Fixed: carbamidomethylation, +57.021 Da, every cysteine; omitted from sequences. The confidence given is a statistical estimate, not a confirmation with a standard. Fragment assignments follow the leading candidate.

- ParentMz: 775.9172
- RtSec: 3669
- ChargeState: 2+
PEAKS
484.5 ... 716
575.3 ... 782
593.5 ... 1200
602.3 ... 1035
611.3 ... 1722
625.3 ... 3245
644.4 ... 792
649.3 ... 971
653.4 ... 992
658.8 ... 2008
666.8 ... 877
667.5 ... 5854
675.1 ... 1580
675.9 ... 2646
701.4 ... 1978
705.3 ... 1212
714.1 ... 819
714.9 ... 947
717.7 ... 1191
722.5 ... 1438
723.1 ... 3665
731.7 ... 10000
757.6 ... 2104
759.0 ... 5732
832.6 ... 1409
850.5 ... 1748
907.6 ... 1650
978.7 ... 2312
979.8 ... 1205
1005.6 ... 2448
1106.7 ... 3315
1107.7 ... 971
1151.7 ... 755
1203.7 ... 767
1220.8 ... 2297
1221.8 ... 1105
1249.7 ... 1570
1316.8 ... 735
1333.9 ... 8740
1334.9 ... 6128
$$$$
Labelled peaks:
731.7  b15++
1333.9  b14+
1334.9  b14+ 13C
667.5  b14++
1106.7  b12+
978.7  b11+
1220.8  b13+
701.4  y7+
850.5  b9+
907.6  b10+
832.6  b9-H2O+
979.8  b11+ 13C
593.5  b6+
717.7  y15-H2O++
1221.8  b13+ 13C
1107.7  b12+ 13C
644.4  y6+
575.3  b6-H2O+
1203.7  b13-NH3+
1316.8  b14-NH3+
Shortlist:
1) VLHVGSGSLGAQNIQA - 99%
Mass error: -0.9 ppm
Share of listed intensity explained: 60%
Bond coverage: 8 of 15
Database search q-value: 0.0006
Residues whose order the peaks leave open: V1-S6, G7-L9

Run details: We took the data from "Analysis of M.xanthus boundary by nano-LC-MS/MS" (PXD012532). The sample is from Myxococcus xanthus DK 1622. Sample details: strain: DK1622; material: colony cells from interaction zone; medium: CTT agar (1.5%); pairing: wild type with wild type (non-boundary); genotype: wild type. Cleavage enzyme: trypsin. The peptide ions were fragmented by CID; the mass spectrometer was LTQ Orbitrap Velos. Fragment masses are of low resolution, good to about 0.5 m/z.